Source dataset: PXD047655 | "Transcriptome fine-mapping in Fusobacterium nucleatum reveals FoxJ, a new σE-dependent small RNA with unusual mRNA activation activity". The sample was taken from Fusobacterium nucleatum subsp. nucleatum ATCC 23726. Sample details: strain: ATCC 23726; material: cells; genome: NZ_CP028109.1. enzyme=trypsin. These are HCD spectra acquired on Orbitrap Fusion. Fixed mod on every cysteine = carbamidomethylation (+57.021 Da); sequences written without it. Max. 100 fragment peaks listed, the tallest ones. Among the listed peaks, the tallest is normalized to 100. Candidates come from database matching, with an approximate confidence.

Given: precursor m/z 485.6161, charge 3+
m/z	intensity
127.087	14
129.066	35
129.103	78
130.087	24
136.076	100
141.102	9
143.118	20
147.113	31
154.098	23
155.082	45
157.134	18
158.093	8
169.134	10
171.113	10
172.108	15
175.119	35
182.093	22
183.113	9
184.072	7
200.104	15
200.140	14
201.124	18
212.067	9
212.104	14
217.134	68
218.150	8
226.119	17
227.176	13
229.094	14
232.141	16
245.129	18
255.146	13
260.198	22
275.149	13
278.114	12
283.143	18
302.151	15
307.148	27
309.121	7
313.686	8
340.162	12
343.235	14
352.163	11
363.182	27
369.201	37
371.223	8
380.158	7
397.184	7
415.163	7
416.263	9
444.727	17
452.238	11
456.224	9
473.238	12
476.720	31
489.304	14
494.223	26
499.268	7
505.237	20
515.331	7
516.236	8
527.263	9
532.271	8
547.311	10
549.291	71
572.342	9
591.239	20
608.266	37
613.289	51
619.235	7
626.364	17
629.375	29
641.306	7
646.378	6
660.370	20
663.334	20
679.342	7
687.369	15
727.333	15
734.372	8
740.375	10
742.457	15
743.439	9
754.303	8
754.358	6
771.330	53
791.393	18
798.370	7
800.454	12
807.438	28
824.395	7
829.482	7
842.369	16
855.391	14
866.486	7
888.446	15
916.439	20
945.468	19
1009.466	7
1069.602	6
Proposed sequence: KSGLGTTAIHAGTLK
Assignment confidence: 90%
Modifications: none; Calculated mass: 1453.8253 Da; Explained intensity: 14%; Cleavages seen: 5 of 14; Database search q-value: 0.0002; Protein: L-methionine gamma-lyase (FN1419, Q8RDT4); Position in protein: 5-19; Organism: Fusobacterium nucleatum; Precursor neutral mass: 1453.826 Da
Assigned peaks:
mz,ion
147.11,y1+
260.20,y2+
489.30,y5+
626.36,y6+
313.69,y6++
1069.60,y11+
829.48,b9+
129.10,y1-H2O+
130.09,y1-NH3+
343.24,y3-H2O+
201.12,y4-NH3++
255.15,b3-H2O+
Looks chimeric with: AGAPFGPGANPM[Oxidation]HGR (3+, m/z 484.90): b2+ 129.07, y1+ 175.12, b3+ 200.10, y2+ 232.14, y3+ 369.20, y4+ 516.24, y5+ 613.29, y6+ 727.33, y7+ 798.37, y8+ 855.39, y10+ 1009.47